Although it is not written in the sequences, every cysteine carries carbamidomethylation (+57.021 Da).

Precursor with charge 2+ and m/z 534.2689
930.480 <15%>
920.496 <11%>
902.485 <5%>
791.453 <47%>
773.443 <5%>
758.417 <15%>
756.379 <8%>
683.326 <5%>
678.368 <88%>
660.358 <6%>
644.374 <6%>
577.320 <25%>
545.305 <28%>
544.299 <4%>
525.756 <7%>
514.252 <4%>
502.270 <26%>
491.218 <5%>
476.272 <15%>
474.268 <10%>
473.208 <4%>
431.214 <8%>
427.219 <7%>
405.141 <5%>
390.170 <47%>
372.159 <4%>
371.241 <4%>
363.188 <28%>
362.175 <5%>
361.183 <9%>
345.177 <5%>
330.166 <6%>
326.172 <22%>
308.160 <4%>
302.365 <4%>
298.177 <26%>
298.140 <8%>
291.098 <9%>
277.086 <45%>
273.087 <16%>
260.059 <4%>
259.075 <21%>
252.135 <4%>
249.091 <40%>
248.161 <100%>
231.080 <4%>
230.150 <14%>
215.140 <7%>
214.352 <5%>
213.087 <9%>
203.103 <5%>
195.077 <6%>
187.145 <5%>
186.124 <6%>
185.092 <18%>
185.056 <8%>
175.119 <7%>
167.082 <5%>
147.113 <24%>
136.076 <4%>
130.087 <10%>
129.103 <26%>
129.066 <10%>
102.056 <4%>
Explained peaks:
- y1+ +K, 147.113
- y2+ +T, 248.161
- y3+ +D, 363.188
- y4+ +I, 476.272
- y5+ +T, 577.320
- y6+ +T, 678.368
- y7+ +I, 791.453
- y8+ +E, 920.496
- b2+ +M[Oxidation]E, 277.086
- b3+ +I, 390.170
- b4+ +T, 491.218
- y1-H2O+, 129.103
- y1-NH3+, 130.087
- y2-H2O+, 230.150
- y3-H2O+, 345.177
- y6-H2O+, 660.358
- y7-H2O+, 773.443
- y8-H2O+, 902.485
- b2-CH4SO+, 213.087
- b2-H2O+, 259.075
- b3-CH4SO+, 326.172
- b3-H2O+, 372.159
- b4-CH4SO+, 427.219
- b4-H2O+, 473.208
- b7-CH4SO+, 756.379
- a2+, 249.091
- a3+, 362.175
- parent-CH4SO++, 502.270
- parent-NH3++, 525.756
- int TT-H2O, 185.092
- int IT-CO, 187.145
- int TT, 203.103
- int IT, 215.140
- int TID, 330.166
- int TTID, 431.214
- imm(E), 102.056
Peptide: M[Oxidation]EITTIDTK
Assignment confidence: 99%
Alternative assignments: none found
PTMs: oxidation on M1
Calculated monoisotopic mass: 1066.5216 Da
Precursor error: +1.5 ppm
Share of listed intensity explained: 75%
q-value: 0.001
Taxon: Legionella pneumophila
Precursor neutral mass: 1066.523 Da

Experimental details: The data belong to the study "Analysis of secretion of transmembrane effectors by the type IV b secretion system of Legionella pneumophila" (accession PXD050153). Material from Legionella pneumophila was analysed. Cleaved with trypsin. Run on Q Exactive, fragmented with HCD.